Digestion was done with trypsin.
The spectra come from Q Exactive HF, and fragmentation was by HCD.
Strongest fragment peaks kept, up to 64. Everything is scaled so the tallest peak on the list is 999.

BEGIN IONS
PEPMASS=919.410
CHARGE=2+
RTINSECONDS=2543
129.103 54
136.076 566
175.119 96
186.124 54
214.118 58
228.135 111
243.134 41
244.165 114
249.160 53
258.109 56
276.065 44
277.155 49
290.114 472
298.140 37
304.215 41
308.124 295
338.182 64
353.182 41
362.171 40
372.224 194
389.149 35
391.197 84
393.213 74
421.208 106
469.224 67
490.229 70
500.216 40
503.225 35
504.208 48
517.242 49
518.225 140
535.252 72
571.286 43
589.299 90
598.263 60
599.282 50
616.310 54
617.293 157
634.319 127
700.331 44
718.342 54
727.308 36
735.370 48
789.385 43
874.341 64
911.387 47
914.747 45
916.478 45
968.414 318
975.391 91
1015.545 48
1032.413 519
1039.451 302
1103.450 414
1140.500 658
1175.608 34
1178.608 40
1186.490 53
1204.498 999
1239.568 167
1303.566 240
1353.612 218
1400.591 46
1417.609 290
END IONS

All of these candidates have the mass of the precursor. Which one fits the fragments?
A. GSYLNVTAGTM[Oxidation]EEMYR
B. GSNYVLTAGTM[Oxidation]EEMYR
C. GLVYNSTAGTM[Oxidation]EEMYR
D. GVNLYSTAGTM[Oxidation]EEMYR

(A)

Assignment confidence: 0.99
Fragment ions: 1204.498 -> y10 | 1140.500 -> y10-CH4SO | 136.076 -> imm. Y | 1032.413 -> y8 | 290.114 -> b3-H2O | 1103.450 -> y9 | 968.414 -> y8-CH4SO | 1039.451 -> y9-CH4SO | 308.124 -> b3 | 1417.609 -> y12 | 1303.566 -> y11 | 1353.612 -> y12-CH4SO | 1239.568 -> y11-CH4SO | 617.293 -> b6-NH3 | 518.225 -> b5-NH3 | 634.319 -> b6 | 228.135 -> int LN | 421.208 -> b4 | 175.119 -> y1 | 975.391 -> y7 | 391.197 -> int YLN | 393.213 -> a4 | 535.252 -> b5 | 469.224 -> y3 | 338.182 -> y2 | 874.341 -> y6 | 598.263 -> y4 | 214.118 -> int NV | 616.310 -> b6-H2O | 718.342 -> b7-NH3 | 186.124 -> int NV-CO | 1186.490 -> y10-H2O | 249.160 -> int YL-CO | 517.242 -> b5-H2O | 277.155 -> int YL | 735.370 -> b7 | 911.387 -> y7-CH4SO | 1400.591 -> y12-NH3 | 789.385 -> b8-NH3 | 727.308 -> y5